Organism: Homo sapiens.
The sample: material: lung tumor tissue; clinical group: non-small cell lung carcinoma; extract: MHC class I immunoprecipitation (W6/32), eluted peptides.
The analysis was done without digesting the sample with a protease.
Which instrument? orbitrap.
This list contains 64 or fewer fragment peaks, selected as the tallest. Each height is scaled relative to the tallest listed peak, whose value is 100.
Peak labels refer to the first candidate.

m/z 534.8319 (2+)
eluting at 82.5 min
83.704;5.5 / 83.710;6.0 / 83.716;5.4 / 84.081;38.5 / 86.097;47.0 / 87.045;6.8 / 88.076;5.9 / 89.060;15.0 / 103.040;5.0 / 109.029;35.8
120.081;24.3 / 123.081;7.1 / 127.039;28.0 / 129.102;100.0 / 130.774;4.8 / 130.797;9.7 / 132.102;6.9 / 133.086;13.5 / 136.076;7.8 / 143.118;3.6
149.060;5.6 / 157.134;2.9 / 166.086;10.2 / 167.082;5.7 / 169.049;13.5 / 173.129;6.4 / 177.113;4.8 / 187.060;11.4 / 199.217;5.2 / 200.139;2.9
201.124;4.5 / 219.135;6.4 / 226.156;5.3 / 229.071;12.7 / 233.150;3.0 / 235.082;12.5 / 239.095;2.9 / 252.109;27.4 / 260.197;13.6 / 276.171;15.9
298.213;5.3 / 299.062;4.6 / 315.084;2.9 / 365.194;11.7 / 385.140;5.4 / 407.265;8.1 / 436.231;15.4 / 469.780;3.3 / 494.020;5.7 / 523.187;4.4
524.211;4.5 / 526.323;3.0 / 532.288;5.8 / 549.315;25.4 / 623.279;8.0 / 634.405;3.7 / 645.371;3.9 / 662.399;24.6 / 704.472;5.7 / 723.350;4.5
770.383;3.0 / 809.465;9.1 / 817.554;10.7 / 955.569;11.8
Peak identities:
84.081 → K-17 immonium
86.097 → L/I immonium
120.081 → F immonium
132.102 → y1
235.082 → b2-17
252.109 → b2
260.197 → y2
298.213 → LAL internal
365.194 → b3
407.265 → y3
436.231 → b4
526.323 → p-17(2+)
532.288 → b5-17
549.315 → b5
634.405 → a6
645.371 → b6-17
662.399 → b6
704.472 → y6
809.465 → b7
817.554 → y7
Sequence: NHLALIFKI 99%
Monoisotopic mass: 1067.6492 Da
Mass error: +0.1 ppm
Share of listed intensity explained: 41%
Backbone bonds with an ion: 7 of 8
Source protein: Mitogen-activated protein kinase kinase kinase 1 (MAP3K1, Q13233)
Measured neutral mass: 1067.649 Da
Order not fixed by the main ion series: N1-H2